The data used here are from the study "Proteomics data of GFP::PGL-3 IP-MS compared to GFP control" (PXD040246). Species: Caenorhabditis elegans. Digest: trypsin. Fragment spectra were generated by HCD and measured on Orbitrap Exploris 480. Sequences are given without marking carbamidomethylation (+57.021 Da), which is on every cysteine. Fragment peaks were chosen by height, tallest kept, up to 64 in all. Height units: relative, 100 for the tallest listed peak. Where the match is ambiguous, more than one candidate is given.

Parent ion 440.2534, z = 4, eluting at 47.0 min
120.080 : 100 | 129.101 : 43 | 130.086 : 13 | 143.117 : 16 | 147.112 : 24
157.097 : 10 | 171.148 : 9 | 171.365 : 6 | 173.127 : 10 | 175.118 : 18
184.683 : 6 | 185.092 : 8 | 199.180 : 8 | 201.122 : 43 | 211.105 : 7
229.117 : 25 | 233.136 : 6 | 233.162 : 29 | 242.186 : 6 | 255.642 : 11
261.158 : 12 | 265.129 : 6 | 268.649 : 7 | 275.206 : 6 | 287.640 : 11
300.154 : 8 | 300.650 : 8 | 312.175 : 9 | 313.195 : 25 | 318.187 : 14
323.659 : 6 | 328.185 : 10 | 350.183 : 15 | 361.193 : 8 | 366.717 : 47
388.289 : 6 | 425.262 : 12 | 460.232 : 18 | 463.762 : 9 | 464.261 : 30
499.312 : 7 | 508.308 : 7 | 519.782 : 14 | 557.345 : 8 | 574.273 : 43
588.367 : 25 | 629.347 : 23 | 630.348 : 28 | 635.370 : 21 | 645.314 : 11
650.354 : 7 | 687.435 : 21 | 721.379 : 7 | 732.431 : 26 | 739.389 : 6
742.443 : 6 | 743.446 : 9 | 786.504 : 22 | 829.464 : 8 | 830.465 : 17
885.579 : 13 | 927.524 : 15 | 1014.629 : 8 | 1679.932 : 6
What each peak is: y1-H2O at 129.101, y1-NH3 at 130.086, y1 at 147.112, y2 at 275.206, b5 2+ at 287.640, AVE internal at 300.154, b3 at 313.195, VEV internal at 328.185, y3 at 388.289, b4 at 460.232, y10 2+ at 557.345, b5 at 574.273, y5 at 588.367, b6 at 645.314, y6 at 687.435, y7 at 786.504, y8 at 885.579
Proposed peptide: RGVM(ox)NAVEVVVAELKK
How sure: very high
Formula: C76H136N22O23S | Calculated mass: 1756.9869 Da | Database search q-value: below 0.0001 | Species: Caenorhabditis elegans | Observed mass: 1756.984 Da | Stretches of unproven order: R1-V3, V7-E8, A12-E13